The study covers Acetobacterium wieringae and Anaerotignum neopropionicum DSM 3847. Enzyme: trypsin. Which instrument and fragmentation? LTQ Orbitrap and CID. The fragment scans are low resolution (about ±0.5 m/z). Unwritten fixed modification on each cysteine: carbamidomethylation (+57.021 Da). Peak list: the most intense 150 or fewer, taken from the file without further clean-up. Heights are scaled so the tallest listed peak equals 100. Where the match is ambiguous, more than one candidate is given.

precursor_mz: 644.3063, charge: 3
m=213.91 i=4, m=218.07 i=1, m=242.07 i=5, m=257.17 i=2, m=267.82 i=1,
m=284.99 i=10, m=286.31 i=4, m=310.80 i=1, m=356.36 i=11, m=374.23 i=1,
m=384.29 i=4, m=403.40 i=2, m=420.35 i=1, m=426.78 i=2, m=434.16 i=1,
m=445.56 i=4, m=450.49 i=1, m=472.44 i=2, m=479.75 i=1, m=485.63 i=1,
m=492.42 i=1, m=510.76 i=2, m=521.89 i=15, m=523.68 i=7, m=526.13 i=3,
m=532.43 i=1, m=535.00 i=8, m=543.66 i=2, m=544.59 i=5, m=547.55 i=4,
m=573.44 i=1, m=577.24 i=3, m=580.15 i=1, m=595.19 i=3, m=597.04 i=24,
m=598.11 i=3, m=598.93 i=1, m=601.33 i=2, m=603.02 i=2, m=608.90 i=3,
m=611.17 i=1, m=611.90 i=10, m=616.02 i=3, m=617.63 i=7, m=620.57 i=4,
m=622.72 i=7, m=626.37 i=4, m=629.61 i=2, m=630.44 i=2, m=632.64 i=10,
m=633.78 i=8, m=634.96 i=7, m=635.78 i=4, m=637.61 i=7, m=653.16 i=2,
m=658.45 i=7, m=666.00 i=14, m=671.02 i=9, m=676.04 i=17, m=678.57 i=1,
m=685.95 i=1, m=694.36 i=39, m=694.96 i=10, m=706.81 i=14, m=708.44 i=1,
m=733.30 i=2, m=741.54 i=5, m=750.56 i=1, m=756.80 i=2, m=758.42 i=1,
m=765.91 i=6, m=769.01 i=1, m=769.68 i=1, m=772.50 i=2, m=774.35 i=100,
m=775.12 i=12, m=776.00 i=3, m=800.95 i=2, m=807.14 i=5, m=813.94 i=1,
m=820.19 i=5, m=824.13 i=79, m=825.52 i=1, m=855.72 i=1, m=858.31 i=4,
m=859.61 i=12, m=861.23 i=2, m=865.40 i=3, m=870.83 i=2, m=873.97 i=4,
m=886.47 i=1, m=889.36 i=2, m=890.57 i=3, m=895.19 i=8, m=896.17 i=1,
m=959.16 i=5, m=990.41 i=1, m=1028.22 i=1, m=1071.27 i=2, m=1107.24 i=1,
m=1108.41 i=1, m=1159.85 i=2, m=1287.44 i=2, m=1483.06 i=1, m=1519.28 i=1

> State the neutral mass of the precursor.
The m/z less the proton mass (1.00728), all multiplied by 3, is 1929.897 Da.

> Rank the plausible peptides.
{"AAAAVCGGGGGGRPNM(ox)AQAGGK": "high"}

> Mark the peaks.
y17(2+) or y8-H2O = 774.35 | y18(2+) = 824.13 | y16(2+) = 694.36 | y20(3+) = 597.04 | b13(2+) = 521.89 | y15(2+) = 666.00 | y19(2+) = 859.61 | a5 = 356.36 | b4 = 284.99 | y20(2+) = 895.19 | y14(2+) = 637.61 | b8 = 658.45 | b5 = 384.29 | y13(2+) = 608.90 | b10 = 772.50

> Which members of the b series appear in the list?
b4, b5, b8, b10 and b13.